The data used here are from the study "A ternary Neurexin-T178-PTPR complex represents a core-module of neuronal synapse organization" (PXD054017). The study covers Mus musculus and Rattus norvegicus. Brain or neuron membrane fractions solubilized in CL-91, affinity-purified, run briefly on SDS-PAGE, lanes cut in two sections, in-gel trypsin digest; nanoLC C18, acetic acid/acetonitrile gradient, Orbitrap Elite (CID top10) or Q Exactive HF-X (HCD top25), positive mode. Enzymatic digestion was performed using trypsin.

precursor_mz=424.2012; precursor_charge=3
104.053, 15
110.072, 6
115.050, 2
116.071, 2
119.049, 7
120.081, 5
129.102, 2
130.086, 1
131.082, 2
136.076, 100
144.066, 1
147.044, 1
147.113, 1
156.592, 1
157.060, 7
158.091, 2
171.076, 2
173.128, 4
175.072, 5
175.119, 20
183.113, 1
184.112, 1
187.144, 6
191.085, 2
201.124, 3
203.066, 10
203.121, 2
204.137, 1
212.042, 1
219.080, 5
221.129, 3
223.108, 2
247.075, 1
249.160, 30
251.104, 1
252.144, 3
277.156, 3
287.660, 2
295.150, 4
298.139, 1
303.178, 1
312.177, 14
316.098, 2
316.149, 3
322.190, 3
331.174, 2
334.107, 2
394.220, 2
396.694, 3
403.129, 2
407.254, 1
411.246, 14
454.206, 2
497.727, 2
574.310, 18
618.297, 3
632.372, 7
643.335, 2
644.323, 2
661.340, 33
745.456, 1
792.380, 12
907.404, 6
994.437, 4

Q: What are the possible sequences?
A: {"YLSDMSYVHR": "confident"}

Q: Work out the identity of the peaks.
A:
104.053  immonium M
110.072  immonium H
136.076  immonium Y
156.592  y2++
158.091  y1-NH3
173.128  int(LS-CO)
175.072  int(SD-CO)
175.119  y1
183.113  int(LS-H2O)
191.085  int(MS-CO)
201.124  int(LS)
203.066  int(SD)
219.080  int(MS)
223.108  int(SY-CO)
247.075  int(DM)
249.160  a2
251.104  int(SY)
277.156  b2
287.660  y4++
295.150  y2-NH3
298.139  int(LSD-H2O)
312.177  y2
316.098  int(SDM-H2O)
316.149  int(LSD)
331.174  y5++
334.107  int(SDM)
394.220  y3-NH3
396.694  y6++
411.246  y3
454.206  y7++
497.727  y8++
574.310  y4
643.335  y5-H2O
661.340  y5
792.380  y6
907.404  y7
994.437  y8

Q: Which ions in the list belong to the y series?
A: y1, y2, y3, y4, y5, y6, y7 and y8.

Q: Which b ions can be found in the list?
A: b2.